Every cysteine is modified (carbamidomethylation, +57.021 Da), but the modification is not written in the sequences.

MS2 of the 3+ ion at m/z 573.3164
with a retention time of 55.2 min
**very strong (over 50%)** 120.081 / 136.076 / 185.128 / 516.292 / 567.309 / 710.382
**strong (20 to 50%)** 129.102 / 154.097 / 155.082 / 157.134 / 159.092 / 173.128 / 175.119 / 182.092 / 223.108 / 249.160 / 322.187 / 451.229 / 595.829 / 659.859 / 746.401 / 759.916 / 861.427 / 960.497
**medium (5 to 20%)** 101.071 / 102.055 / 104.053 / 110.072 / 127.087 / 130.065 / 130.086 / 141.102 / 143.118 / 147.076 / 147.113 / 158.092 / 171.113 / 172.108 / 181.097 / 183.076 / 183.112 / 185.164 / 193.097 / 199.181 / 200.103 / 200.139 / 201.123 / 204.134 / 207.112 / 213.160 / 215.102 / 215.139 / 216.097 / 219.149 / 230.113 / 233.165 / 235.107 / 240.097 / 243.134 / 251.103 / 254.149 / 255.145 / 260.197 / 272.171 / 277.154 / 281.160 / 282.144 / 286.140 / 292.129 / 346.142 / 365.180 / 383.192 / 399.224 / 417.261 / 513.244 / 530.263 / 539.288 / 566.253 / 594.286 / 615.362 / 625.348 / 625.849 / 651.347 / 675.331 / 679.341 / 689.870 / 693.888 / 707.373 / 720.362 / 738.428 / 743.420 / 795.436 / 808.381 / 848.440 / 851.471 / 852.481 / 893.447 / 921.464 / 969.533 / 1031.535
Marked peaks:
ion	m/z
y1 +R	175.119
y2 +F	322.187
y3 +E	451.229
y4 +D	566.253
y5 +L	679.341
y6 +E	808.381
y7 +L	921.464
y8++ +R	539.288
y9++ +L	595.829
y10++ +Q	659.859
y11++ +T	710.382
y12++ +V	759.916
y13++ +A	795.436
b2 +QA	200.103
y1-NH3	158.092
y10-NH3++	651.347
b2-H2O	182.092
b2-NH3	183.076
b3-H2O	281.160
b3-NH3	282.144
b4-NH3	383.192
b11-H2O++	625.348
b12-H2O++	689.870
a1	101.071
a2	172.108
prec-H2O+++	567.309
imm. E	102.055
imm. F	120.081
b11-H2O++ isotope	625.849
ID: QAVTQLRLELDEFR
P(correct): 0.90
Modified residues: none; Molecular formula: C75H124N22O24; Theoretical neutral mass: 1716.9159 Da; Precursor mass error: +6.7 ppm; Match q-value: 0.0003; From protein: Centrosomal protein of 55 kDa (Cep55, Q8BT07); Position in protein: 252-265; Order not shown by the fragments: none

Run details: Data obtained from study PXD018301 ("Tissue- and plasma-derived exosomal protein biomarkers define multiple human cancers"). Organisms in this study: Homo sapiens and Mus musculus. Recorded for this sample: strain: 4T1 (breast cancer cell line); material: exosomes from cell culture supernatant; extract: sequential ultracentrifugation, tryptic digest. The proteins underwent trypsin digestion. Fragmentation method: HCD.